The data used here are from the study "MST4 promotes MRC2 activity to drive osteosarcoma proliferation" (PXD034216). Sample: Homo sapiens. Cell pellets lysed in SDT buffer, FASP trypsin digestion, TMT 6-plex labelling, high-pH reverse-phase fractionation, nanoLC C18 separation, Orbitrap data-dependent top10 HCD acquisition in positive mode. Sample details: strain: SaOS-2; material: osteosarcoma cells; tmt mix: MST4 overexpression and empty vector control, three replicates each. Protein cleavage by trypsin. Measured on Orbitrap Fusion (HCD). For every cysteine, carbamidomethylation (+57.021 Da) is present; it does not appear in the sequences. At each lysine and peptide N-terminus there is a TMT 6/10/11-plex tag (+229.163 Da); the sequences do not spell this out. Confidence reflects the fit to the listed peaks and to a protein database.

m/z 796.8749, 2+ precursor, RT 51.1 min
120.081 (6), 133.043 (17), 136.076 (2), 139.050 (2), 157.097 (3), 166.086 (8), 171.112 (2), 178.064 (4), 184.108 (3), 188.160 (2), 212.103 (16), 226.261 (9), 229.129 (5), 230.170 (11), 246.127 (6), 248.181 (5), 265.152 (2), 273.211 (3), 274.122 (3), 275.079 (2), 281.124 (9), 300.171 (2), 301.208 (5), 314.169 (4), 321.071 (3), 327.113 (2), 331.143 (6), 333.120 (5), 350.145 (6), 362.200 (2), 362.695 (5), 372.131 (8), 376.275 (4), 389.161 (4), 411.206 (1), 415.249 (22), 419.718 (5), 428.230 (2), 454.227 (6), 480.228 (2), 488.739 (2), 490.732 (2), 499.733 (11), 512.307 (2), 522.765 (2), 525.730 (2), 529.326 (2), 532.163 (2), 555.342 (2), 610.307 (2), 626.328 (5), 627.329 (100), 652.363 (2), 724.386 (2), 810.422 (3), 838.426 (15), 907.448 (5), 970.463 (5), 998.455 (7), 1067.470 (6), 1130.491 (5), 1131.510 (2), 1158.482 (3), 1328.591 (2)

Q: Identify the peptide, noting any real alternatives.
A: ANPDPNCCLGVF 99%

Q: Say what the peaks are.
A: y1 166.086, y2 265.152, b1 301.208, b2 415.249, b3 512.307, b4 627.329, b5 724.386, b6 838.426, b7 998.455, b8 1158.482, b10 1328.591, b4-NH3 610.307, a1 273.211, a7 970.463, a8 1130.491, int(GV) 157.097, int(LG) 171.112, int(NP-CO) 184.108, int(NP) 212.103, int(CL-CO) 246.127, int(CL) 274.122, int(NC) 275.079, int(CC) 321.071, int(CLG) 331.143, int(PNC) 372.131, int(PNCC) 532.163, immonium F 120.081, immonium C(cam) 133.043, intact tag 230.170

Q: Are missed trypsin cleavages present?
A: Zero missed sites.

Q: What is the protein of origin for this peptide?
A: Transformer-2 protein homolog beta (TRA2B, P62995), residues 112 to 123.